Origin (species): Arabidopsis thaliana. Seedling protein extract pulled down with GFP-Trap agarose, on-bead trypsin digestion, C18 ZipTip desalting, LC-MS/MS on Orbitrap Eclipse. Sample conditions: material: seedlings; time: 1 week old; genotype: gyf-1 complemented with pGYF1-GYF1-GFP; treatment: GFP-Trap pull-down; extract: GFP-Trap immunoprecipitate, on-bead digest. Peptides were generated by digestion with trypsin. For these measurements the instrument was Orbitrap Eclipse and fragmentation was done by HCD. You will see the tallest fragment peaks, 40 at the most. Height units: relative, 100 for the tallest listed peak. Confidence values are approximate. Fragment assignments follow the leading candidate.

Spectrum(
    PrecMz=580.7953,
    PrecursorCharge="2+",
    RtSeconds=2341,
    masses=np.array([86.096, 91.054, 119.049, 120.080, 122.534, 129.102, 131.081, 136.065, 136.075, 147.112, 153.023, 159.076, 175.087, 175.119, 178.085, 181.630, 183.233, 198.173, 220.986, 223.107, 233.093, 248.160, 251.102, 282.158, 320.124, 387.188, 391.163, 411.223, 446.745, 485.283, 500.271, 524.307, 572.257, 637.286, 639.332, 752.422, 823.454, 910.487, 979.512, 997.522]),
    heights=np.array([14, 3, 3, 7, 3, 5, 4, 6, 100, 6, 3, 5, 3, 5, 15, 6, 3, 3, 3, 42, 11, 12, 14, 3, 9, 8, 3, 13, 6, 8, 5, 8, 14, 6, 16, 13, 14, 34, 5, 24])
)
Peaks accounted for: 147.112: y1 | 248.160: y2 | 411.223: y3 | 524.307: y4 | 639.332: y5 | 752.422: y6 | 823.454: y7 | 910.487: y8 | 997.522: y9 | 251.102: b2 | 637.286: b6 | 129.102: y1-H2O | 446.745: y8-H2O 2+ | 979.512: y9-H2O | 233.093: b2-H2O | 320.124: b3-H2O | 391.163: b4-H2O | 223.107: a2 | 131.081: int SA-CO | 159.076: int SA | 387.188: int SAID | 86.096: imm. L/I | 136.075: imm. Y
Sequences that fit:
1) YSSAIDLYTK 99%
Modifications: none
Calculated monoisotopic mass: 1159.5761 Da
Error: -0.0 ppm
Intensity explained: 80%
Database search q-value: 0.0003
Residues the ladder does not order: none